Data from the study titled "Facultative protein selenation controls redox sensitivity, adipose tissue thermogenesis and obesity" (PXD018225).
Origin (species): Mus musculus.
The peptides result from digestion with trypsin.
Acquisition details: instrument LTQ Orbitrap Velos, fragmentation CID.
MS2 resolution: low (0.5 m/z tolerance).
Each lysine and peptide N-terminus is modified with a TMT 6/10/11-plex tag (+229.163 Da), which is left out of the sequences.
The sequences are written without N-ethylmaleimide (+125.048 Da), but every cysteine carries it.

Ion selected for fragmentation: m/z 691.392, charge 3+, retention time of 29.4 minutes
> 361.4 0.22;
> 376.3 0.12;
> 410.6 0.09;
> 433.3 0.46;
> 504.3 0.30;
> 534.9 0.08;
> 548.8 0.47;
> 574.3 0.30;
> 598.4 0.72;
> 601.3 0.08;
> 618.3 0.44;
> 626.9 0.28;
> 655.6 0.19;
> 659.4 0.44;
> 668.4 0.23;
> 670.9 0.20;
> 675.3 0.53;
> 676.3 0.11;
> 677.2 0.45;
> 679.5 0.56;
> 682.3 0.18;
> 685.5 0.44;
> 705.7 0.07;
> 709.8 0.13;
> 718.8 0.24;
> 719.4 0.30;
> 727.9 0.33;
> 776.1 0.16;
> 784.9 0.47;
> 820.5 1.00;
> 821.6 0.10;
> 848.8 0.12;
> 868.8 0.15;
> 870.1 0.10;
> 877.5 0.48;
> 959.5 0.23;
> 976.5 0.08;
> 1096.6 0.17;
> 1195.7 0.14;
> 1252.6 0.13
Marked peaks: {"376.3": "y1 +K", "433.3": "y2 +G", "504.3": "y3 +A", "618.3": "y4 +N", "719.4": "y5 +T", "877.5": "y7 +GT", "976.5": "y8 +V", "361.4": "b4^2+", "1096.6": "b7 +VYL", "548.8": "b7^2+", "1195.7": "b8 +V", "598.4": "b8^2+", "677.2": "b10^2+ +GT", "727.9": "b11^2+ +T", "784.9": "b12^2+ +N", "848.8": "b14^2+ +AG", "601.3": "y4-NH3", "776.1": "b12-H2O^2+", "626.9": "y10^2+ or b9^2+", "820.5": "y6 or b5", "1252.6": "y10 or b9", "685.5": "parent-H2O^3+"}
First choice: YRGDVYLVGTTNAGK
Confidence: high, 99%
Explained intensity: 65%